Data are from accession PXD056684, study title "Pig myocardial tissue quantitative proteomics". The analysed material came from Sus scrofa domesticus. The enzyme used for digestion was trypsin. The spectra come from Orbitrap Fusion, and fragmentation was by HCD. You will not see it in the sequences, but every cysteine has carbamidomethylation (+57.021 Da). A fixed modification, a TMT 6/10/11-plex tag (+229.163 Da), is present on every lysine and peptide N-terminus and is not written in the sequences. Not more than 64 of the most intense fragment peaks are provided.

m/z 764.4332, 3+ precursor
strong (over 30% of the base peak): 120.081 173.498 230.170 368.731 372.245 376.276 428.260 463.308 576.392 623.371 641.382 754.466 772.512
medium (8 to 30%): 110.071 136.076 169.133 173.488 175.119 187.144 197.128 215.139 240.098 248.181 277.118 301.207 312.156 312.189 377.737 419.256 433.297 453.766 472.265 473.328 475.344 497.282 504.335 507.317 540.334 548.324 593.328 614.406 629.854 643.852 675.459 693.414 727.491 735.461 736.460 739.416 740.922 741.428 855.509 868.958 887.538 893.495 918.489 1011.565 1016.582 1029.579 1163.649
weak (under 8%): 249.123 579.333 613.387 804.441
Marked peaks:
376.276 y1 +K
463.308 y2 +S
576.392 y3 +I
675.459 y4 +V
772.512 y5 +P
887.538 y6 +D
1016.582 y7 +E
1163.649 y8 +F
301.207 b1 +A
372.245 b2 +A
540.334 b4 +PA
641.382 b5 +T
754.466 b6 +I
855.509 b7 +T
1029.579 b9 +SS
623.371 b5-H2O
736.460 b6-H2O
1011.565 b9-H2O
613.387 a5
169.133 internal PV-CO
187.144 internal TI-CO
197.128 internal PV
215.139 internal TI
249.123 internal FE-CO
277.118 internal FE
312.156 internal DPV
120.081 imm. F
230.170 whole tag
Peptide matches:
#1 AAPATITSSVFEDPVISK (0.99)
Molecular formula: C98[13C]8H173N21[15N]2O32
Theoretical neutral mass: 2290.2826 Da
Error: -2.1 ppm
Backbone bonds with an ion: 15 of 17
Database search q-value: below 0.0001
Protein's organism: Sus scrofa
Stretches of unproven order: P3-A4